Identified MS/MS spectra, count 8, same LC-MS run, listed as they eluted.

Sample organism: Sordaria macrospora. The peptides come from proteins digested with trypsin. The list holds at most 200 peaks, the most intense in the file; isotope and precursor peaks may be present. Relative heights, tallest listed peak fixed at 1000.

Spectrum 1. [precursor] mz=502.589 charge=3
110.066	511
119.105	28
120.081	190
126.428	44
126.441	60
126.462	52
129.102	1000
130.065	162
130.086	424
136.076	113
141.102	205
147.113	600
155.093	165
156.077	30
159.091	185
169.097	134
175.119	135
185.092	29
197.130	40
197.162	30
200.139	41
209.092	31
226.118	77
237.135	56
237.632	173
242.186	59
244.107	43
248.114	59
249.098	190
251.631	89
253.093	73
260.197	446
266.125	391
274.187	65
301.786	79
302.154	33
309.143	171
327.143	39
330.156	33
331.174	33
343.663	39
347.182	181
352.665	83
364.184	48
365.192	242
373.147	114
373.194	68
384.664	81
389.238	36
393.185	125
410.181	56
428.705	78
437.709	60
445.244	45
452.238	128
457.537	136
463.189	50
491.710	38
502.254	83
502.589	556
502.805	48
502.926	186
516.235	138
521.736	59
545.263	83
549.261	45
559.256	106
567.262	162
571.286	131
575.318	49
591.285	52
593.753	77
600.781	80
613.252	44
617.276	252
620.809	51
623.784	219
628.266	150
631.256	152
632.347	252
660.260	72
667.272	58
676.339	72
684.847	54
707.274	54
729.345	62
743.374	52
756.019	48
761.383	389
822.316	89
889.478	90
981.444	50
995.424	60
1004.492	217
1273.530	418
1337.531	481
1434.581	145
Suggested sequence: HQVHDKEGWELK
Posterior probability: 99%
Other candidates: none in contention
PTMs: none; Share of listed intensity explained: 54%; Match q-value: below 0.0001; Source protein: Methylenetetrahydrofolate dehydrogenase [NAD(+)] (SMACR_00239, A0A8S9A912); Protein's organism: Sordaria macrospora; Order not fixed by the main ion series: none
Peak labels: 147.113 [y(1)] | 260.197 [y(2)] | 389.238 [y(3)] | 575.318 [y(4)] | 632.347 [y(5)] | 761.383 [y(6)] | 889.478 [y(7)] | 445.244 [y(7)(2+)] | 1004.492 [y(8)] | 571.286 [y(9)(2+)] | 620.809 [y(10)(2+)] | 684.847 [y(11)(2+)] | 266.125 [b(2)] | 365.192 [b(3)] | 251.631 [b(4)(2+)] | 617.276 [b(5)] | 309.143 [b(5)(2+)] | 373.194 [b(6)(2+)] | 437.709 [b(7)(2+)] | 559.256 [b(9)(2+)] | 623.784 [b(10)(2+)] | 129.102 [y(1)-H2O] | 130.086 [y(1)-NH3] | 242.186 [y(2)-H2O] | 743.374 [y(6)-H2O] | 676.339 [y(11)-NH3(2+)] | 248.114 [b(2)-H2O] | 249.098 [b(2)-NH3] | 347.182 [b(3)-H2O] | 364.184 [b(6)-H2O(2+)] | 428.705 [b(7)-H2O(2+)] | 502.589 [precursor(3+)] | 237.135 [internal VH] | 244.107 [internal GW] | 253.093 [internal HD] | 159.091 [Imm-W] | 502.926 [precursor(3+) isotope]

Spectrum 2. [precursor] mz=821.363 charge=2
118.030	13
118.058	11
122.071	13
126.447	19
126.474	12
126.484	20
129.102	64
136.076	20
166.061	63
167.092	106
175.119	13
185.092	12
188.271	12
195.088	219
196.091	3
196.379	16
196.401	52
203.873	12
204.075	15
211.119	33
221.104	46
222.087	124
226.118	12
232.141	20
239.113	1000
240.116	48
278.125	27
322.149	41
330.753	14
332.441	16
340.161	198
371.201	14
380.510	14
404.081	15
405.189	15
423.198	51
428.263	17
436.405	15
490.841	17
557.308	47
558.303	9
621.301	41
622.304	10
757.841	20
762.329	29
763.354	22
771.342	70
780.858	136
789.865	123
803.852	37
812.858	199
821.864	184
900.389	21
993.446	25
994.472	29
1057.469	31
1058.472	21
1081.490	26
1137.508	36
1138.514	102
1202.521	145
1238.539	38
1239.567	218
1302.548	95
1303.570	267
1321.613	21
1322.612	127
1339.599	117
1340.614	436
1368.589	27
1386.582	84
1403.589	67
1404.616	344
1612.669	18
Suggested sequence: THTTGSGTYDEM[Oxidation]IGR
Posterior probability: 90%
Other candidates: none in contention
PTMs: oxidation on M12; Share of listed intensity explained: 37%; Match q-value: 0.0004; Source protein: glycogenin glucosyltransferase (SMACR_06637, A0A8S8ZK61); Protein's organism: Sordaria macrospora; Order not fixed by the main ion series: T1-H2, T4-S6, G7-D10, E11-I13
Peak labels: 175.119 [y(1)] | 232.141 [y(2)] | 621.301 [y(5)] | 1057.469 [y(9)] | 1302.548 [y(12)] | 1403.589 [y(13)] | 239.113 [b(2)] | 340.161 [b(3)] | 428.263 [y(4)-CH4SO] | 1137.508 [y(11)-CH4SO] | 1386.582 [y(13)-NH3] | 762.329 [y(14)-NH3(2+)] | 221.104 [b(2)-H2O] | 322.149 [b(3)-H2O] | 423.198 [b(4)-H2O] | 211.119 [a(2)] | 812.858 [precursor-NH3(2+)] | 136.076 [Imm-Y] | 240.116 [b(2) isotope] | 622.304 [y(5) isotope] | 1058.472 [y(9) isotope]

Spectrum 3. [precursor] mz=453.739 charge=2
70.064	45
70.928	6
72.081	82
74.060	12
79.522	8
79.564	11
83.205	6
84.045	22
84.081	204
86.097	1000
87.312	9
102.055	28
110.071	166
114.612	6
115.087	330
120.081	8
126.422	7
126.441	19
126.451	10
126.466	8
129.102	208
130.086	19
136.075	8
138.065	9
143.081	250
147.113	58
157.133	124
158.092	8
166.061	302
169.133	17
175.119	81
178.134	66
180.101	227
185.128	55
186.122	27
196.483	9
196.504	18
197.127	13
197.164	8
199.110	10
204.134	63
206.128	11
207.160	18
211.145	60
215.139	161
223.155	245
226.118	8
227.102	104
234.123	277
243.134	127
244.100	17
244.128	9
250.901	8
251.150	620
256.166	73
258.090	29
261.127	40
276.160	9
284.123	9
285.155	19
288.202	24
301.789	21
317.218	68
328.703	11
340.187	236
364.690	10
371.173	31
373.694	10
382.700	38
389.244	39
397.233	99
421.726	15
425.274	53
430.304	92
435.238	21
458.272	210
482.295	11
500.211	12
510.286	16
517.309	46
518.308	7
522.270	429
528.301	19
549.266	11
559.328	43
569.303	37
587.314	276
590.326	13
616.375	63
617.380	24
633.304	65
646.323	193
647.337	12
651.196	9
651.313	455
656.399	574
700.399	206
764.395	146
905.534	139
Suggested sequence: AALESM[Oxidation]LR
Posterior probability: 99%
Other candidates: none in contention
PTMs: oxidation on M6; Share of listed intensity explained: 40%; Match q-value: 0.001; Source protein: glycine--tRNA ligase (SMACR_08842, A0A8S8ZGD1); Protein's organism: Sordaria macrospora; Order not fixed by the main ion series: none
Peak labels: 175.119 [y(1)] | 288.202 [y(2)] | 435.238 [y(3)] | 522.270 [y(4)] | 651.313 [y(5)] | 764.395 [y(6)] | 382.700 [y(6)(2+)] | 143.081 [b(2)] | 256.166 [b(3)] | 158.092 [y(1)-NH3] | 458.272 [y(4)-CH4SO] | 587.314 [y(5)-CH4SO] | 633.304 [y(5)-H2O] | 700.399 [y(6)-CH4SO] | 373.694 [y(6)-H2O(2+)] | 115.087 [a(2)] | 84.045 [Imm-E-H2O] | 86.097 [Imm-L/I] | 102.055 [Imm-E]
Probably mixed in: LHPELLGK/2 at m/z 453.77, with 147.113 [y(1)] | 204.134 [y(2)] | 251.150 [b(2)] | 317.218 [y(3)] | 430.304 [y(4)] | 590.326 [b(5)] | 656.399 [y(6)]

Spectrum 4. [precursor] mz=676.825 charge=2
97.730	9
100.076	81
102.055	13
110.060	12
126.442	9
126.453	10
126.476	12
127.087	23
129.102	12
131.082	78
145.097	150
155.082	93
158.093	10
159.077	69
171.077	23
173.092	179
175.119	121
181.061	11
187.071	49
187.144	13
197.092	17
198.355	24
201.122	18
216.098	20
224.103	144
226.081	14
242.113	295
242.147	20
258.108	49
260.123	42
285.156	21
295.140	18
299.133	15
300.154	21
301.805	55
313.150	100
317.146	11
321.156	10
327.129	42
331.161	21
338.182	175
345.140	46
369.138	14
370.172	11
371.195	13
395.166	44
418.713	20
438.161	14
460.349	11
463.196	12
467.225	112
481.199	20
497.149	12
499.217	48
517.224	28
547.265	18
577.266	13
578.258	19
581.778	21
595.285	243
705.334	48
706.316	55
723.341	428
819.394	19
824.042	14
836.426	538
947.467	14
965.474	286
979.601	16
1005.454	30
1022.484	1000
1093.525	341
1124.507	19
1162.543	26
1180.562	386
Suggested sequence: ATSAGELQQEYR
Posterior probability: 99%
Other candidates: none in contention
PTMs: none; Share of listed intensity explained: 87%; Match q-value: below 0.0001; Source protein: Uncharacterized protein (SMACR_07473, A0A8S8ZDB3); Protein's organism: Sordaria macrospora; Order not fixed by the main ion series: A1-T2
Peak labels: 175.119 [y(1)] | 338.182 [y(2)] | 467.225 [y(3)] | 595.285 [y(4)] | 723.341 [y(5)] | 836.426 [y(6)] | 418.713 [y(6)(2+)] | 965.474 [y(7)] | 1022.484 [y(8)] | 1093.525 [y(9)] | 547.265 [y(9)(2+)] | 1180.562 [y(10)] | 173.092 [b(2)] | 260.123 [b(3)] | 331.161 [b(4)] | 517.224 [b(6)] | 158.093 [y(1)-NH3] | 321.156 [y(2)-NH3] | 577.266 [y(4)-H2O] | 578.258 [y(4)-NH3] | 705.334 [y(5)-H2O] | 706.316 [y(5)-NH3] | 819.394 [y(6)-NH3] | 947.467 [y(7)-H2O] | 1005.454 [y(8)-NH3] | 1162.543 [y(10)-H2O] | 581.778 [y(10)-H2O(2+)] | 155.082 [b(2)-H2O] | 242.113 [b(3)-H2O] | 313.150 [b(4)-H2O] | 370.172 [b(5)-H2O] | 499.217 [b(6)-H2O] | 145.097 [a(2)] | 131.082 [internal SA-CO] | 159.077 [internal SA] | 187.071 [internal GE] | 216.098 [internal SAG] | 258.108 [internal QE] | 300.154 [internal GEL] | 317.146 [internal TSAG] | 345.140 [internal SAGE] | 371.195 [internal ELQ] | 102.055 [Imm-E]

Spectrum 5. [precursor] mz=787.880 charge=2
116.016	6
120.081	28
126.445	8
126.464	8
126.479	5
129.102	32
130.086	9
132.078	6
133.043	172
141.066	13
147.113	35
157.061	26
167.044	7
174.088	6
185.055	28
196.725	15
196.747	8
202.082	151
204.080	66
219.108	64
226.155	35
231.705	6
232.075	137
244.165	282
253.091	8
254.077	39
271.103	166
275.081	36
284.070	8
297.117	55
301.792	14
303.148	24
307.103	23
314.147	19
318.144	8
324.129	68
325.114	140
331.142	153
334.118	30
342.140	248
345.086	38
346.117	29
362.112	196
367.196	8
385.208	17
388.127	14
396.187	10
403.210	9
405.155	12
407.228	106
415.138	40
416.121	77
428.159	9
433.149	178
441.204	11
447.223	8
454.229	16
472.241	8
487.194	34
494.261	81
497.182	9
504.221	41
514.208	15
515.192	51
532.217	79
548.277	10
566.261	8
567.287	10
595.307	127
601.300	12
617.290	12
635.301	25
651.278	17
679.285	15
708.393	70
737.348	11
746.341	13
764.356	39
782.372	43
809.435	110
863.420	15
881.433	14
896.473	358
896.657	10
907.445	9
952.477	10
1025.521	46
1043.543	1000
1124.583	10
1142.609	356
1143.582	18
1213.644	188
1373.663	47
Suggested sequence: SNC[Carbamidomethyl]AVFSTITSYPK
Posterior probability: 99%
Other candidates: none in contention
PTMs: carbamidomethylation on C3; Share of listed intensity explained: 76%; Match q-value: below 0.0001; Source protein: Uncharacterized protein (SMACR_06101, A0A8S8ZST8); Protein's organism: Sordaria macrospora; Order not fixed by the main ion series: S1-N2
Peak labels: 147.113 [y(1)] | 244.165 [y(2)] | 407.228 [y(3)] | 494.261 [y(4)] | 595.307 [y(5)] | 708.393 [y(6)] | 809.435 [y(7)] | 896.473 [y(8)] | 1043.543 [y(9)] | 1142.609 [y(10)] | 1213.644 [y(11)] | 1373.663 [y(12)] | 202.082 [b(2)] | 362.112 [b(3)] | 433.149 [b(4)] | 532.217 [b(5)] | 679.285 [b(6)] | 129.102 [y(1)-H2O] | 130.086 [y(1)-NH3] | 226.155 [y(2)-H2O] | 1025.521 [y(9)-H2O] | 185.055 [b(2)-NH3] | 345.086 [b(3)-NH3] | 415.138 [b(4)-H2O] | 416.121 [b(4)-NH3] | 514.208 [b(5)-H2O] | 515.192 [b(5)-NH3] | 174.088 [a(2)] | 334.118 [a(3)] | 405.155 [a(4)] | 504.221 [a(5)] | 204.080 [internal C[Carbamidomethyl]A-CO] | 232.075 [internal C[Carbamidomethyl]A] | 275.081 [internal NC[Carbamidomethyl]] | 331.142 [internal C[Carbamidomethyl]AV] | 346.117 [internal NC[Carbamidomethyl]A] | 120.081 [Imm-F] | 133.043 [Imm-C(cam)]

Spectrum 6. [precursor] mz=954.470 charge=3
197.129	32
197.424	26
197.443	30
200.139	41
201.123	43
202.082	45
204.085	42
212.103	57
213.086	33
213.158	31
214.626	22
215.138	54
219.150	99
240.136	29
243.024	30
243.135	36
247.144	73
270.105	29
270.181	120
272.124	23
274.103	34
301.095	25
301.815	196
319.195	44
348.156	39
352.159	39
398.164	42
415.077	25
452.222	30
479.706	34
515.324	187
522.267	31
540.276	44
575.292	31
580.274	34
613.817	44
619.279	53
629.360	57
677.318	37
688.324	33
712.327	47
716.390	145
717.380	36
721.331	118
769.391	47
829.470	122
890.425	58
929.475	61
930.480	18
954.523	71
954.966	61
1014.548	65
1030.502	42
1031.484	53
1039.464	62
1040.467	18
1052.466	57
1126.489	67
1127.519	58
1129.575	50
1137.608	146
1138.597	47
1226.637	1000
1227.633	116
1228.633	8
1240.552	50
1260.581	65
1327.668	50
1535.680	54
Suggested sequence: ELPNGTVAFVC[Carbamidomethyl]SASTTPDGQLSNPVTAK
Posterior probability: 90%
Other candidates: none in contention
PTMs: carbamidomethylation on C11; Share of listed intensity explained: 56%; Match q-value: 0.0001; Source protein: Dipeptidyl-peptidase V (SMACR_04565, A0A8S9A5Q7); Protein's organism: Sordaria macrospora; Order not fixed by the main ion series: E1-L2, P3-F9, V10-T15, G19-Q20, P24-V25, T26-K28
Peak labels: 319.195 [y(3)] | 515.324 [y(5)] | 629.360 [y(6)] | 716.390 [y(7)] | 829.470 [y(8)] | 1014.548 [y(10)] | 1129.575 [y(11)] | 1226.637 [y(12)] | 613.817 [y(12)(2+)] | 1327.668 [y(13)] | 243.135 [b(2)] | 929.475 [b(9)] | 200.139 [y(2)-H2O] | 201.123 [y(2)-NH3] | 1031.484 [y(20)-H2O(2+)] | 215.138 [a(2)] | 197.129 [internal PV] | 202.082 [internal SN] | 212.103 [internal PN] | 213.086 [internal PD] | 219.150 [internal FV-CO] | 247.144 [internal FV] | 270.105 [internal PDG] | 398.164 [internal PDGQ] | 540.276 [internal PNGTVA] | 930.480 [b(9) isotope] | 1227.633 [y(12) isotope] | 1228.633 [y(12) 2nd isotope]

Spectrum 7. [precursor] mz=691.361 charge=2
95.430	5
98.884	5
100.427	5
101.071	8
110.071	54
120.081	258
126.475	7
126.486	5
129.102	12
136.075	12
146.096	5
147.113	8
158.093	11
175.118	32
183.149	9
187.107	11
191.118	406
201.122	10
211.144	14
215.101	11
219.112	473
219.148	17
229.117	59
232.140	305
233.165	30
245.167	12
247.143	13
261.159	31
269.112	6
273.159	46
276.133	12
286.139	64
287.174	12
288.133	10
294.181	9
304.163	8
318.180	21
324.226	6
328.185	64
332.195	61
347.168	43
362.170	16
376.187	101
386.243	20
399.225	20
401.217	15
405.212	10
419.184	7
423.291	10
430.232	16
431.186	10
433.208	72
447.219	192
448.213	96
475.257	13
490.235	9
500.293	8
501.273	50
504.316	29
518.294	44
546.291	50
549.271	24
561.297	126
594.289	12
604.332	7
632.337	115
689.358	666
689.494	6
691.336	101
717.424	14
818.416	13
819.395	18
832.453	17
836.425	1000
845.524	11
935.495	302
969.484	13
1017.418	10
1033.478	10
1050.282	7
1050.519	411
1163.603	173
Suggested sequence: AFLDVFGALTDGR
Posterior probability: 99%
Other candidates: none in contention
PTMs: none; Share of listed intensity explained: 86%; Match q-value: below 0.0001; Source protein: Uncharacterized protein (SMACR_06519, A0A8S8ZCK5); Protein's organism: Sordaria macrospora; Order not fixed by the main ion series: A1-F2
Peak labels: 175.118 [y(1)] | 232.140 [y(2)] | 347.168 [y(3)] | 448.213 [y(4)] | 561.297 [y(5)] | 632.337 [y(6)] | 689.358 [y(7)] | 836.425 [y(8)] | 935.495 [y(9)] | 1050.519 [y(10)] | 1163.603 [y(11)] | 219.112 [b(2)] | 332.195 [b(3)] | 447.219 [b(4)] | 546.291 [b(5)] | 158.093 [y(1)-NH3] | 431.186 [y(4)-NH3] | 818.416 [y(8)-H2O] | 819.395 [y(8)-NH3] | 191.118 [a(2)] | 518.294 [a(5)] | 187.107 [internal DV-CO] | 201.122 [internal LD-CO] | 215.101 [internal DV] | 219.148 [internal VF-CO] | 229.117 [internal LD] | 233.165 [internal FL-CO] | 247.143 [internal VF] | 261.159 [internal FL] | 276.133 [internal FGA] | 304.163 [internal VFG] | 328.185 [internal LDV] | 362.170 [internal DVF] | 376.187 [internal FLD] | 475.257 [internal FLDV] | 120.081 [Imm-F]

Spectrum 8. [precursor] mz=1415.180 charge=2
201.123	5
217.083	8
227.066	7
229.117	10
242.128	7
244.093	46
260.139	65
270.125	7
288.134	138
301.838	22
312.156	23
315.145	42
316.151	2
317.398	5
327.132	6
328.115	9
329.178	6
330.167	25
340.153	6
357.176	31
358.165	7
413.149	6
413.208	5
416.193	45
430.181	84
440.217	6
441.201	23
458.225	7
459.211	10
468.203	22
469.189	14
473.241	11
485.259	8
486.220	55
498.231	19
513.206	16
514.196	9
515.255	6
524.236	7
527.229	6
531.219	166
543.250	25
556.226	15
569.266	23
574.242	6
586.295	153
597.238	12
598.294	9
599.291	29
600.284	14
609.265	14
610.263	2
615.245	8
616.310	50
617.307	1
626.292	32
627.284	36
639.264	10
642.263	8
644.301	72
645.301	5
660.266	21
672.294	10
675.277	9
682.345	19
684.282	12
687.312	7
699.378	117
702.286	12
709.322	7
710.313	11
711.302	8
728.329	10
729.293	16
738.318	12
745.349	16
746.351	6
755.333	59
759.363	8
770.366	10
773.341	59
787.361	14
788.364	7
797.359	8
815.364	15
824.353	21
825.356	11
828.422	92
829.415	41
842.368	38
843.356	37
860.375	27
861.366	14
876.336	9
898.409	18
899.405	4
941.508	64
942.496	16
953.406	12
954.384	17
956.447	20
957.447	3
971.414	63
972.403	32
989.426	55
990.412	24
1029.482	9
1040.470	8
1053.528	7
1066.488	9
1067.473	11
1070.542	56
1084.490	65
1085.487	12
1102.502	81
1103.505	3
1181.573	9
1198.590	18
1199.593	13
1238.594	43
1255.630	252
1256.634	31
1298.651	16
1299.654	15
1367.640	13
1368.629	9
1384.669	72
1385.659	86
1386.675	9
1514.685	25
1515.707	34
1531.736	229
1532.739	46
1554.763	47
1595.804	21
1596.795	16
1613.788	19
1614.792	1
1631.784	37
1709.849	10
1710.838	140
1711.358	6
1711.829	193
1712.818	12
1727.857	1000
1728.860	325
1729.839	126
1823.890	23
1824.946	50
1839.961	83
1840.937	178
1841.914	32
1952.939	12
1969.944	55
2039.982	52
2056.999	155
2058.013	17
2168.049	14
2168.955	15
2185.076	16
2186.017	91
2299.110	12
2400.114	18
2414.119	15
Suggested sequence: TWQDIESELPVFEGQELEIRPAEN
Posterior probability: 99%
Other candidates: none in contention
PTMs: none; Share of listed intensity explained: 77%; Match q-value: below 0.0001; Source protein: glycine--tRNA ligase (SMACR_08842, A0A8S8ZGD1); Protein's organism: Sordaria macrospora; Order not fixed by the main ion series: T1-W2, P10-V11, R20-N24
Peak labels: 586.295 [y(5)] | 699.378 [y(6)] | 828.422 [y(7)] | 941.508 [y(8)] | 1070.542 [y(9)] | 1198.590 [y(10)] | 1255.630 [y(11)] | 1384.669 [y(12)] | 1531.736 [y(13)] | 1727.857 [y(15)] | 1840.937 [y(16)] | 2056.999 [y(18)] | 2186.017 [y(19)] | 2299.110 [y(20)] | 288.134 [b(2)] | 416.193 [b(3)] | 531.219 [b(4)] | 644.301 [b(5)] | 773.341 [b(6)] | 860.375 [b(7)] | 989.426 [b(8)] | 1102.502 [b(9)] | 1298.651 [b(11)] | 1631.784 [b(14)] | 244.093 [y(2)-H2O] | 569.266 [y(5)-NH3] | 682.345 [y(6)-NH3] | 1053.528 [y(9)-NH3] | 1181.573 [y(10)-NH3] | 1238.594 [y(11)-NH3] | 1367.640 [y(12)-NH3] | 1514.685 [y(13)-NH3] | 1613.788 [y(14)-NH3] | 1709.849 [y(15)-H2O] | 1710.838 [y(15)-NH3] | 1823.890 [y(16)-NH3] | 1952.939 [y(17)-NH3] | 2039.982 [y(18)-NH3] | 2168.049 [y(19)-H2O] | 270.125 [b(2)-H2O] | 513.206 [b(4)-H2O] | 514.196 [b(4)-NH3] | 626.292 [b(5)-H2O] | 627.284 [b(5)-NH3] | 755.333 [b(6)-H2O] | 842.368 [b(7)-H2O] | 843.356 [b(7)-NH3] | 971.414 [b(8)-H2O] | 972.403 [b(8)-NH3] | 1084.490 [b(9)-H2O] | 260.139 [a(2)] | 616.310 [a(5)] | 745.349 [a(6)] | 201.123 [internal DI-CO] | 217.083 [internal ES] | 229.117 [internal DI] | 312.156 [internal IES-H2O] | 315.145 [internal WQ] | 330.167 [internal IES] | 357.176 [internal QDI] | 459.211 [internal IESE] | 473.241 [internal PVFE] | 485.259 [internal ELEI] | 486.220 [internal QDIE] | 316.151 [internal WQ isotope] | 645.301 [b(5) isotope] | 746.351 [a(6) isotope] | 1085.487 [b(9)-H2O isotope] | 1103.505 [b(9) isotope] | 1199.593 [y(10) isotope] | 1256.634 [y(11) isotope] | 1299.654 [b(11) isotope] | 1532.739 [y(13) isotope] | 1614.792 [y(14)-NH3 isotope] | 1711.829 [y(15)-NH3 isotope] | 1728.860 [y(15) isotope] | 2058.013 [y(18) isotope]